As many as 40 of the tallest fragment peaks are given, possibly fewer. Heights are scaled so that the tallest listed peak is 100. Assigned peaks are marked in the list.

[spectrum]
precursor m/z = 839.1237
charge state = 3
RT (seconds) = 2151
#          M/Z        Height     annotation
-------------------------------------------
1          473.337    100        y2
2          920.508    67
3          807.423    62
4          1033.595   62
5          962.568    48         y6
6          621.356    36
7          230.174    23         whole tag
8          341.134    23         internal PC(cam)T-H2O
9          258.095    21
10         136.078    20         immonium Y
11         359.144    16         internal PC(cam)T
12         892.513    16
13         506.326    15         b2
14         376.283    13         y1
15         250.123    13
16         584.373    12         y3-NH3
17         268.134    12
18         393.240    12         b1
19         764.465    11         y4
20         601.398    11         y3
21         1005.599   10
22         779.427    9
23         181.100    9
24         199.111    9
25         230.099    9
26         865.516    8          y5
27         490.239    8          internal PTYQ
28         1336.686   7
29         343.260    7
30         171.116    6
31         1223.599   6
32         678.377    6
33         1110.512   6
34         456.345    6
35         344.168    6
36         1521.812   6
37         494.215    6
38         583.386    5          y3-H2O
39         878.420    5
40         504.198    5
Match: (tmt)-YINGEIIPC(cam)TYPTYQPK(tmt) - very high
Modified residues: a TMT 6/10/11-plex tag on the N-terminus, carbamidomethylation on C9 and a TMT 6/10/11-plex tag on K17
Calculated mass: 2514.3234 Da
Mass error: +10.3 ppm
Explained intensity: 44%

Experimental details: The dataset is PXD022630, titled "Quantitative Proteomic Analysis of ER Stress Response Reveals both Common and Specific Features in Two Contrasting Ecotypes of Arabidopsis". The sample was prepared from Arabidopsis thaliana. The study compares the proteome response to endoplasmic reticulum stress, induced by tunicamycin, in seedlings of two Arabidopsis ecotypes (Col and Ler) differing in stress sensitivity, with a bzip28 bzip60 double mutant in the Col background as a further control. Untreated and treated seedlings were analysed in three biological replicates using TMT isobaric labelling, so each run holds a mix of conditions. Peptides were produced with trypsin as the protease. Recorded with HCD fragmentation (instrument: Q Exactive).